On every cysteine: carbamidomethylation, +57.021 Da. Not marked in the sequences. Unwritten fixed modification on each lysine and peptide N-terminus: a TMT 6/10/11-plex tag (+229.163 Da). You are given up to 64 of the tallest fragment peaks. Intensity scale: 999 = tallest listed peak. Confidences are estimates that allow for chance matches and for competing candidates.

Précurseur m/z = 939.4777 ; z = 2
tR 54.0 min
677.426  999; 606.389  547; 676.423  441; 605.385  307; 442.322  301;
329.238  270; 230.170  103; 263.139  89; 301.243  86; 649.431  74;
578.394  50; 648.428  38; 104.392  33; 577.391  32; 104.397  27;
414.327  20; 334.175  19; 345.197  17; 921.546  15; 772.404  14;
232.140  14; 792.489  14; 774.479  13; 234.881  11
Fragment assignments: y2 +GR = 232.140 | b1 +D = 345.197 | b5 = 772.404 | tag ion = 230.170
Proposed sequence: DQAIDEVFQELEGR, 0.60

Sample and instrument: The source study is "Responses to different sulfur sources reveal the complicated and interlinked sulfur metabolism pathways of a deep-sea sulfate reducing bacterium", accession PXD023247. The analysed material came from Oceanidesulfovibrio marinus. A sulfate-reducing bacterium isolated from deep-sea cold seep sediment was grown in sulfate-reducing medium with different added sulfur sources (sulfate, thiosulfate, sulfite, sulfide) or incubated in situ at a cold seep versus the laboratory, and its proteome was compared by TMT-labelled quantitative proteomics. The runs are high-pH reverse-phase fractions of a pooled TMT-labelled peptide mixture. Sample details: run type: fraction series; strain: CS1; material: cells. Protease used: trypsin. Spectra were acquired by HCD fragmentation; the instrument was Q Exactive Plus.